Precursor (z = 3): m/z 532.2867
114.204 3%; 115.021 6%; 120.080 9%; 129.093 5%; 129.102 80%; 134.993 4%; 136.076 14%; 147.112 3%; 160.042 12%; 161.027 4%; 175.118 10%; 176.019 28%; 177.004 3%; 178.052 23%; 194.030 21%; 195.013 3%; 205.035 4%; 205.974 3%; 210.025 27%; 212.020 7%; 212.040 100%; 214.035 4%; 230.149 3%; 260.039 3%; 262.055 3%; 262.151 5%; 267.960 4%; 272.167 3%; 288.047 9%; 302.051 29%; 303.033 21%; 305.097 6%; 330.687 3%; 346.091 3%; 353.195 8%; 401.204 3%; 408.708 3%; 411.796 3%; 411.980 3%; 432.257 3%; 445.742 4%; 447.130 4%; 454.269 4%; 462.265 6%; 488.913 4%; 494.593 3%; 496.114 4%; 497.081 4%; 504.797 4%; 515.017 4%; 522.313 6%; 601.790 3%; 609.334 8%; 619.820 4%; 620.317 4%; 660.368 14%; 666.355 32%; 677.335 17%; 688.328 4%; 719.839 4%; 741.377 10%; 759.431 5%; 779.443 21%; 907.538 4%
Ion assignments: y(1) = 175.118, y(2) = 262.151, y(4) = 462.265, y(5) = 609.334, y(6) = 666.355, y(7) = 779.443, y(8) = 907.538, y(8)(2+) = 454.269, y(9)(2+) = 504.797, y(11)(2+) = 619.820, y(12)(2+) = 677.335, y(13)(2+) = 741.377, y(13)(3+) = 494.593, b(7)(2+) = 408.708, imm F = 120.080, y(11)(2+) iso1 = 620.317
Suggested sequence: LKDDDTKLGFSISR
Certainty: secure
Calculated mass: 1593.8362 Da | Intensity explained: 21% | Bond coverage: 11 of 13 | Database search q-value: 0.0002 | Observed mass: 1593.838 Da

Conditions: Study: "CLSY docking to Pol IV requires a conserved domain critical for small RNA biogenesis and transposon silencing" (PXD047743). The sample analysed here came from Arabidopsis thaliana. Sample details: material: flowers, immunoprecipitated. Enzymatic digestion was performed using trypsin. Instrument for these spectra: Q Exactive.